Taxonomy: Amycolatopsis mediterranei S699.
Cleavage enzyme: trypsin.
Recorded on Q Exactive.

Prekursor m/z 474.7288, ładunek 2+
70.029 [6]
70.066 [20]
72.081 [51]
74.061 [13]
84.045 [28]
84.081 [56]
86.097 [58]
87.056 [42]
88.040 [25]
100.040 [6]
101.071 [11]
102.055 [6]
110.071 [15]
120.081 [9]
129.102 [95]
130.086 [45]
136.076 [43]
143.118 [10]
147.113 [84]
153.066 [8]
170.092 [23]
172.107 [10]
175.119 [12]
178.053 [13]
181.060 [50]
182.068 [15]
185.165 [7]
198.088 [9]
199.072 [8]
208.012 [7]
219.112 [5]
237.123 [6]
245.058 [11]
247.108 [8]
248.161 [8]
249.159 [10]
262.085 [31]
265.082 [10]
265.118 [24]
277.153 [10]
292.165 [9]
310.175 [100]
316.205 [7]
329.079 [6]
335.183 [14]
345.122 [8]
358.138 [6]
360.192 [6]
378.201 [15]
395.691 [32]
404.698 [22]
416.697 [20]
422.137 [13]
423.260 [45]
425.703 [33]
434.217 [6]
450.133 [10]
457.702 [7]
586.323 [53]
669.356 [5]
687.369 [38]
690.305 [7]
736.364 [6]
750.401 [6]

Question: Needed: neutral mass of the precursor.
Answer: It is 947.443 Da, since (m/z − 1.00728) × 2 gives that value.

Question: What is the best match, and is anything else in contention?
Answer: NM[Oxidation]TYLYK, 99%

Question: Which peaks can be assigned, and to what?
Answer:
m/z 310.175: y(2)
m/z 129.102: y(1)-H2O
m/z 147.113: y(1)
m/z 86.097: imm L/I
m/z 84.081: imm K-NH3
m/z 586.323: y(4)
m/z 423.260: y(3)
m/z 130.086: y(1)-NH3
m/z 136.076: imm Y
m/z 87.056: a(1)
m/z 687.369: y(5)
m/z 262.085: b(2)
m/z 265.118: int TY
m/z 378.201: int TYL
m/z 335.183: y(5)-H2O(2+)
m/z 74.061: imm T
m/z 245.058: b(2)-NH3
m/z 277.153: int YL
m/z 249.159: int YL-CO
m/z 292.165: y(2)-H2O
m/z 198.088: b(2)-CH4SO
m/z 247.108: int TY-H2O
m/z 345.122: b(3)-H2O
m/z 237.123: int TY-CO
m/z 360.192: int TYL-H2O
m/z 669.356: y(5)-H2O